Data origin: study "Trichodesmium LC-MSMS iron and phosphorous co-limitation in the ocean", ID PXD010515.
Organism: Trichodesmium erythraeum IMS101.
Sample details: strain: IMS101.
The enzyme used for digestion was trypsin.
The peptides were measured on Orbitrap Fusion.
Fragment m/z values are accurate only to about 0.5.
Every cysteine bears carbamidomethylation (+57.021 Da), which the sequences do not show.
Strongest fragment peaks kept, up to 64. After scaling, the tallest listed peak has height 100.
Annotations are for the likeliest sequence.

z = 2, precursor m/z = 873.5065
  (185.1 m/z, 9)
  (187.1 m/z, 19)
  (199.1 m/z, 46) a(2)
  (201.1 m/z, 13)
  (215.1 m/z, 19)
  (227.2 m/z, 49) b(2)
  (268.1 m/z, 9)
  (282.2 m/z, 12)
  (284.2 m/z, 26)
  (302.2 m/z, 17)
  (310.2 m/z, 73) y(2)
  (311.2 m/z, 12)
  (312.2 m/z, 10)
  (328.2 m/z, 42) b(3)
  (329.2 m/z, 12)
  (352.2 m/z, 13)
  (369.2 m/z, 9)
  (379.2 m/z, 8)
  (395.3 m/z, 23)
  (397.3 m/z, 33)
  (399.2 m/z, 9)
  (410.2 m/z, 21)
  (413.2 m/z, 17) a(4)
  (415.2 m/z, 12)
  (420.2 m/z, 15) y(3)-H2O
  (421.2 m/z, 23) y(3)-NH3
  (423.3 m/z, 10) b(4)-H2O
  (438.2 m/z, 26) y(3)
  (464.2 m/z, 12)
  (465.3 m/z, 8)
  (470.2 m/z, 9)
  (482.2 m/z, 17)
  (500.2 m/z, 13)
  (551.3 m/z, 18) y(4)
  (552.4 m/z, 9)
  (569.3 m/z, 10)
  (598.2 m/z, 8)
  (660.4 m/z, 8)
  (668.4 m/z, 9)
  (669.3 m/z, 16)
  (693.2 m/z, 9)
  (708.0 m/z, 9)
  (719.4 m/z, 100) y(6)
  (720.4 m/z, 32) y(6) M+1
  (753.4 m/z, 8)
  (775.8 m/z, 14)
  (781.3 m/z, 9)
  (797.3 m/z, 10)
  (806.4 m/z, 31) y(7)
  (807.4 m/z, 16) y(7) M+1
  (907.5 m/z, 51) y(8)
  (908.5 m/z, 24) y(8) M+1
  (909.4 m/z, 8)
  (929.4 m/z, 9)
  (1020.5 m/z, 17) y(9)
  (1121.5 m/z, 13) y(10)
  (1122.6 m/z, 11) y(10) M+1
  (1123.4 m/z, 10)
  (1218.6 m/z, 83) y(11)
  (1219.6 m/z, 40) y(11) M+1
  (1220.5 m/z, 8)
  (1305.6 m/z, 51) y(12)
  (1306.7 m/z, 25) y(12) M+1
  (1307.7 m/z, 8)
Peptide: ILTISPTITSPAIQYK 0.99
PTMs: none; Calculated mass: 1744.9975 Da; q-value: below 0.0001; Source protein: Peptidase M61 (Tery_1038, Q117B4); Protein's organism: Trichodesmium erythraeum; Observed mass: 1744.998 Da; Stretches of unproven order: P11-A12, Y15-K16